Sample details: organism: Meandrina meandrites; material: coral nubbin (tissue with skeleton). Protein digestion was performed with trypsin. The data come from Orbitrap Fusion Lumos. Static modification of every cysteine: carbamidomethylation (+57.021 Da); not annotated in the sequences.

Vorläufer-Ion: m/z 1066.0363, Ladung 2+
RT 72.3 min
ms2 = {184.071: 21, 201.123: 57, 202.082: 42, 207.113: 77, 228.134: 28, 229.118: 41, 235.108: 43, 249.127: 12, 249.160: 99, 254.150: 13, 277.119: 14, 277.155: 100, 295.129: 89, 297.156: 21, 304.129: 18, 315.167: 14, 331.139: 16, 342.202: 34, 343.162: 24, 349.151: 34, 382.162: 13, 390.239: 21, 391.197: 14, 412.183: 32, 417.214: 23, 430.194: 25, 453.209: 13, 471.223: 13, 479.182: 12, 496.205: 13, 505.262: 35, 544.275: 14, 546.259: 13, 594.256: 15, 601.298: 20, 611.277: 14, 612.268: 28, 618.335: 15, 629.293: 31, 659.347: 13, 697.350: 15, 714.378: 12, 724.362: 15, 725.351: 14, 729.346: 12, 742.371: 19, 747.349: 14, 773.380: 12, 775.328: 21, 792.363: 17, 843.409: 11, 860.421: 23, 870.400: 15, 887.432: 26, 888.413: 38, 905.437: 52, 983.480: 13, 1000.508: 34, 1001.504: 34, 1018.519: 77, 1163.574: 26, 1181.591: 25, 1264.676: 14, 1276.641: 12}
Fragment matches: 277.155 = b2; 249.160 = a2; 295.129 = y2; 207.113 = int(SF-CO); 1018.519 = b10; 201.123 = int(LD-CO); 905.437 = b9; 235.108 = int(SF); 202.082 = int(NS); 229.118 = int(LD); 888.413 = b9-NH3; 1001.504 = b10-NH3; 1000.508 = b10-H2O; 342.202 = int(LLD); 349.151 = int(NSF); 228.134 = int(NI); 1163.574 = b11-H2O; 887.432 = b9-H2O; 430.194 = int(DINS); 1181.591 = b11; 343.162 = int(DIN); 184.071 = int(NS-H2O); 297.156 = int(INS-H2O); 390.239 = b3; 331.139 = int(NSF-H2O); 277.119 = y2-H2O; 391.197 = int(NIY); 315.167 = int(INS); 659.347 = b6-H2O; 496.205 = y4; 382.162 = y3; 773.380 = b8-H2O; 479.182 = y4-NH3
Proposed peptide: LYLGTEGGNIYLLDINSFE, 0.90
Mods: none
Monoisotopic mass: 2130.0521 Da
Precursor error: +2.8 ppm
Matched intensity: 69%
Backbone bonds with an ion: 8 of 18
Measured neutral mass: 2130.058 Da
Peptide ends: one end was not made by the enzyme